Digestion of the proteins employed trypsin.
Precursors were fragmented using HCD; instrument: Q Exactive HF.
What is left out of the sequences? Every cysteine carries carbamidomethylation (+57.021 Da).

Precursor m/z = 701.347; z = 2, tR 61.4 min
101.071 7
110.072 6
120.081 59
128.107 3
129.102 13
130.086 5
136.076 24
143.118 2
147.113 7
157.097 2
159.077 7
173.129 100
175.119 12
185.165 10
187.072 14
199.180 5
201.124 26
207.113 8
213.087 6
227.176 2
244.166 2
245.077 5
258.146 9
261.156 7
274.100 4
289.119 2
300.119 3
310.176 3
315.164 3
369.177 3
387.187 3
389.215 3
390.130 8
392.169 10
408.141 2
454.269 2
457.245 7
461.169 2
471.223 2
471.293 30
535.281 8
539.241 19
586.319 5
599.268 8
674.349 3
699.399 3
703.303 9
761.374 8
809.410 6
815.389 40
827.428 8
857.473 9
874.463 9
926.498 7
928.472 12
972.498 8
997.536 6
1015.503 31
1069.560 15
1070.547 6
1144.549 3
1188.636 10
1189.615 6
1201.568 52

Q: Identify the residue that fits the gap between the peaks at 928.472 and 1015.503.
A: The gap comes to 87.031. The residue that fits is serine (S), residue mass 87.032.

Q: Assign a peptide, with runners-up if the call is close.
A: TVGESILYFGCR
Est. probability: 99%
Runners-up: nothing close

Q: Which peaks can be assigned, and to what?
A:
ion	m/z
y1+	175.119
y3+	392.169
y4+	539.241
y6+	815.389
y7+	928.472
y8+	1015.503
y9+	1144.549
y10+	1201.568
b2+	201.124
b3+	258.146
b4+	387.187
b4-H2O+	369.177
a2+	173.129
int(VG-CO)	129.102
int(VG)	157.097
int(GE-CO)	159.077
int(GE)	187.072
int(IL-CO)	199.180
int(IL)	227.176
imm F	120.081
imm Y	136.076
Probably mixed in: LVGSGILSVADVDR (2+), giving y3+ 389.215, y6+ 674.349, y7+ 761.374, y8+ 874.463